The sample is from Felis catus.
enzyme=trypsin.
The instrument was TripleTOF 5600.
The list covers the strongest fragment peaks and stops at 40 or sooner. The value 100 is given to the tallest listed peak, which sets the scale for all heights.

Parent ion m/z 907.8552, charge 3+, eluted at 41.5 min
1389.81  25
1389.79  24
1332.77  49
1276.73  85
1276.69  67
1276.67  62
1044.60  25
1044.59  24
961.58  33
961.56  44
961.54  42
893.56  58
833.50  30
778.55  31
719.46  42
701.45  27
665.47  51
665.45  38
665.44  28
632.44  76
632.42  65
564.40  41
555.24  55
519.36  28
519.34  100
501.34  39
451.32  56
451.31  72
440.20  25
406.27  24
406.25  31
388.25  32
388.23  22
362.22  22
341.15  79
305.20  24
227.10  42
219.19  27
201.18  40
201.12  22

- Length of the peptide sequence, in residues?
  19 residues long.

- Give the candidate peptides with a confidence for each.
  (+304.21)-TILSNQTVDIPENVDITLK(+304.21)
Estimated confidence: confident

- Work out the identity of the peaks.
  451.32 -> y1, 564.40 -> y2, 665.45 -> y3, 778.55 -> y4, 893.56 -> y5, 1332.77 -> y9, 406.27 -> b1, 519.34 -> b2, 632.44 -> b3, 719.46 -> b4, 833.50 -> b5, 961.56 -> b6, 1276.69 -> b9, 1389.79 -> b10, 501.34 -> b2-H2O, 701.45 -> b4-H2O, 1044.59 -> b7-H2O, 341.15 -> int. PEN

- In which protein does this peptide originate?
  Large ribosomal subunit protein uL6 (RPL9, A0ABI7YIG8), residues 3 to 21.

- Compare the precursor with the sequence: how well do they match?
  The deviation from the calculated m/z of 907.8547 is +0.6 ppm.

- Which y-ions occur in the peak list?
  y1, y2, y3, y4, y5 and y9.

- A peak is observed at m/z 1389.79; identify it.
  At m/z 1389.79 the ion is b10, which denotes the first 10 residues (TILSNQTVDI), charge 1+.